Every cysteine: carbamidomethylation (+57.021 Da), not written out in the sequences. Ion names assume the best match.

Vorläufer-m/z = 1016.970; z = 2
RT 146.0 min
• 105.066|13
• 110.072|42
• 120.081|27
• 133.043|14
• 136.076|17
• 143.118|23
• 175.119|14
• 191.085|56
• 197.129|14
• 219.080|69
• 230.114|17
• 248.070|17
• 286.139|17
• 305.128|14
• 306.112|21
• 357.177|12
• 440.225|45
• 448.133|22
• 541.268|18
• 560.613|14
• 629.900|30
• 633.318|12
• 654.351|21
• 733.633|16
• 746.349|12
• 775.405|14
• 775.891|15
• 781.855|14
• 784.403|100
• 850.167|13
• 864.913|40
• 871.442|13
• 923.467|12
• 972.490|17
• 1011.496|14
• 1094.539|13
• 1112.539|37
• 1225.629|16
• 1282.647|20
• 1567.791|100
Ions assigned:
440.225,y4
541.268,y5 +T
654.351,y6 +L
1011.496,y9 +EDI
1112.539,y10 +T
1225.629,y11 +L
1282.647,y12 +G
1567.791,y15 +PST
784.403,y15²⁺
219.080,b2 +SM
306.112,b3 +S
286.139,y3-NH3
1094.539,y10-H2O
633.318,y12-NH3²⁺
775.405,y15-H2O²⁺
775.891,y15-NH3²⁺
448.133,b4-H2O
191.085,a2
110.072,immonium H
133.043,immonium C(cam)
Candidate peptides: {"SMSCPSTGLTEDILTHIGN": "99%"}
Monoisotopic mass: 2031.9241 Da
Explained intensity: 66%
Bond coverage: 10 of 18
Source protein: 2-oxoglutarate dehydrogenase complex component E1 (OGDH, Q02218)
Location: 601-619
Protein's organism: Homo sapiens

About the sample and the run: The specimen is from Homo sapiens. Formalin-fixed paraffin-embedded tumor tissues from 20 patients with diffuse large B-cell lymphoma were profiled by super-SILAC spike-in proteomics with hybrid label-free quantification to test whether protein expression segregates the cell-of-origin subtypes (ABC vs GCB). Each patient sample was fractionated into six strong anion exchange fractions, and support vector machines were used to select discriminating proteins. Sample conditions: material: formalin-fixed paraffin-embedded tumor tissue; clinical group: diffuse large B-cell lymphoma; mixed: patient tumor and super-SILAC cell line standard; extract: tryptic peptides, strong anion exchange fractionation. Fragmentation technique: HCD.